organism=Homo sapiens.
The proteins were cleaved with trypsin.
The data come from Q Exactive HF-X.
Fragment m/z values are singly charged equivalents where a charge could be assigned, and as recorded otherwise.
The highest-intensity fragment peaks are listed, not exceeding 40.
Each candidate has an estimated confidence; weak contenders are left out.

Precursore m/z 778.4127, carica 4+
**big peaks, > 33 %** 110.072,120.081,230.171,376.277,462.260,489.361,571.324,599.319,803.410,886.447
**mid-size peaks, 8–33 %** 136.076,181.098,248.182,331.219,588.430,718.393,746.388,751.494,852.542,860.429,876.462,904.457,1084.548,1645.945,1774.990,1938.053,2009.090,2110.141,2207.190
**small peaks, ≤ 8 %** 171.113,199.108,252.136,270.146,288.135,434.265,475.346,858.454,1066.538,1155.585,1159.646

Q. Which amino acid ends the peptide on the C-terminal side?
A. K = lysine.

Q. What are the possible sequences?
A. [TMT6plex]-TMHFGTPTAYEK[TMT6plex]EC[Carbamidomethyl]FTYVLK[TMT6plex], near certain

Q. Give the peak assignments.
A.
m/z 110.07: imm(H)
m/z 120.08: imm(F)
m/z 136.08: imm(Y)
m/z 171.11: int TP-CO
m/z 181.10: int TP-H2O
m/z 199.11: int TP
m/z 230.17: cleaved tag
m/z 252.14: int PTA-H2O
m/z 270.15: int PTA
m/z 331.22: b(1)
m/z 376.28: y(1)
m/z 434.27: a(2)
m/z 462.26: b(2)
m/z 489.36: y(2)
m/z 571.32: a(3)
m/z 588.43: y(3)
m/z 599.32: b(3)
m/z 718.39: a(4)
m/z 746.39: b(4)
m/z 751.49: y(4)
m/z 803.41: b(5)
m/z 852.54: y(5)
m/z 876.46: a(6)
m/z 886.45: b(6)-H2O
m/z 904.46: b(6)
m/z 1084.55: b(8)-H2O
m/z 1155.59: b(9)-H2O
m/z 1159.65: y(7)
m/z 1645.95: y(9)
m/z 1774.99: y(10)
m/z 1938.05: y(11)
m/z 2009.09: y(12)
m/z 2110.14: y(13)
m/z 2207.19: y(14)

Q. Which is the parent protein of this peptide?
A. Xaa-Pro aminopeptidase 1 (XPNPEP1, Q9NQW7), residues 430 to 449.

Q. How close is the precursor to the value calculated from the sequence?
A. A theoretical m/z of 778.4129 puts the error at -0.3 ppm.